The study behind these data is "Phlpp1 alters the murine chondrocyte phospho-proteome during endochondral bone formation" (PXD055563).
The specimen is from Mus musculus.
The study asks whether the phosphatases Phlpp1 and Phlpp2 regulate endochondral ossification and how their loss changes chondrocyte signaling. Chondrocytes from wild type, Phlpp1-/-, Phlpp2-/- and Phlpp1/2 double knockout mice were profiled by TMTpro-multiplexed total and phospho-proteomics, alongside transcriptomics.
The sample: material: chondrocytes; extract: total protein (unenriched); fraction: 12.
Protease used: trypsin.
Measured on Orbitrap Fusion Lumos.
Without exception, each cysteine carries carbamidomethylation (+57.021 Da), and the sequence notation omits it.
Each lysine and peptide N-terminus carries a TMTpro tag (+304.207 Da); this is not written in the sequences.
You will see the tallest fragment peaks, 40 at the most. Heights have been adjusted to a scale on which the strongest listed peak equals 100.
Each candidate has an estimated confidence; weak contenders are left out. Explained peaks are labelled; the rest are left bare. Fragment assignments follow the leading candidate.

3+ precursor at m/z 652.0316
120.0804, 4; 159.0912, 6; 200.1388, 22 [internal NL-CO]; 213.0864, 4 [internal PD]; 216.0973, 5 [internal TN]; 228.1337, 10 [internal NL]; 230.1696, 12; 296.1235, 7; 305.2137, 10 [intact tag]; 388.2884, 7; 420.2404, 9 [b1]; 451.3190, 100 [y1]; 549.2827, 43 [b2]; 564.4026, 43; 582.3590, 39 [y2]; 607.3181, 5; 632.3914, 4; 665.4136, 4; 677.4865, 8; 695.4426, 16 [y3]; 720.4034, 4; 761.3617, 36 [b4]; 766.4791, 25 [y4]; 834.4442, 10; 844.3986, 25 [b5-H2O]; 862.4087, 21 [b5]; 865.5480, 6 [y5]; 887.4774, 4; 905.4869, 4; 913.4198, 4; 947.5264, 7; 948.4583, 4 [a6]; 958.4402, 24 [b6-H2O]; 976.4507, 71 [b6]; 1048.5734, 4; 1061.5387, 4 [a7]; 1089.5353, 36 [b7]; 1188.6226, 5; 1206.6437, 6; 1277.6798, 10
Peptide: DEPDTNLVALMK
Reliability: 0.99
Lower-ranked matches: nothing close
Elemental formula: C73[13C]14H146N16[15N]4O27S; Theoretical neutral mass: 1953.0738 Da; Precursor mass error: -0.4 ppm; Backbone bonds with an ion: 10 of 11; Source protein: Activator of 90 kDa heat shock protein ATPase homolog 1 (Ahsa1, Q8BK64); Residues: 126-137; Organism: Mus musculus; Precursor neutral mass: 1953.073 Da; Residues whose order the peaks leave open: P3-D4